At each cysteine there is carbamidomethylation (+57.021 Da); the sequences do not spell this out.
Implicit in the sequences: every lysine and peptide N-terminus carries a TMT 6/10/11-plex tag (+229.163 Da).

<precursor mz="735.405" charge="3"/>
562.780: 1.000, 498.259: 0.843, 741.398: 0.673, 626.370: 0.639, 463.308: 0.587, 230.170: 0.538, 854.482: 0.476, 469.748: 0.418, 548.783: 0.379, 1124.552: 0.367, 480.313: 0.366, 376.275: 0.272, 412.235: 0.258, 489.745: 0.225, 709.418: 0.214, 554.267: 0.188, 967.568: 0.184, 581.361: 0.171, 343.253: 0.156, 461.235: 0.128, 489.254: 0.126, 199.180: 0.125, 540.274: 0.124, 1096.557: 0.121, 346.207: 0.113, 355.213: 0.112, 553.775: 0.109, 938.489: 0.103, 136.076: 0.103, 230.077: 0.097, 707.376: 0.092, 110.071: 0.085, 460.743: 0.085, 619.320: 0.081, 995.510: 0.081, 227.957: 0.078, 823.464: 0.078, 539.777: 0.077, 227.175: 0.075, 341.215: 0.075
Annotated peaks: 376.28 [y1 +K] | 463.31 [y2 +S] | 626.37 [y3 +Y] | 741.40 [y4 +D] | 854.48 [y5 +L] | 967.57 [y6 +L] | 343.25 [b1 +L] | 480.31 [b2 +H] | 581.36 [b3 +T] | 709.42 [b4 +Q] | 355.21 [b4 2+] | 823.46 [b5 +N] | 412.24 [b5 2+] | 938.49 [b6 +D] | 469.75 [b6 2+] | 995.51 [b7 +G] | 498.26 [b7 2+] | 1124.55 [b8 +E] | 562.78 [b8 2+] | 619.32 [b9 2+ +I] | 346.21 [b4-H2O 2+] | 460.74 [b6-H2O 2+] | 461.24 [b6-NH3 2+] | 489.25 [b7-H2O 2+] | 489.75 [b7-NH3 2+] | 553.78 [b8-H2O 2+] | 554.27 [b8-NH3 2+] | 1096.56 [a8] | 199.18 [internal IL-CO] | 227.18 [internal IL] | 230.08 [internal ND] | 110.07 [imm H] | 136.08 [imm Y] | 230.17 [intact tag]
Putative peptide: LHTQNDGEILLDYSK
Certainty: 99%
Mods: only the fixed ones | Calculated mass: 2203.1890 Da | Explained intensity: 92% | Bonds covered: 14 of 14 | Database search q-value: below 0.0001 | Order taken from the database: none

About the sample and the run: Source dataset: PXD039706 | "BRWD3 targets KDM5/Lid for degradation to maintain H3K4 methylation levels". Species of origin: Drosophila melanogaster. Sample conditions: material: embryos; time: 18-24 h after egg laying; extract: anti-HA immunoprecipitation; mixed conditions: BRWD3-HA IP and Oregon-R control IP, 3 replicates each. Digestion protease: trypsin. How were the spectra acquired? On Orbitrap Fusion, using HCD.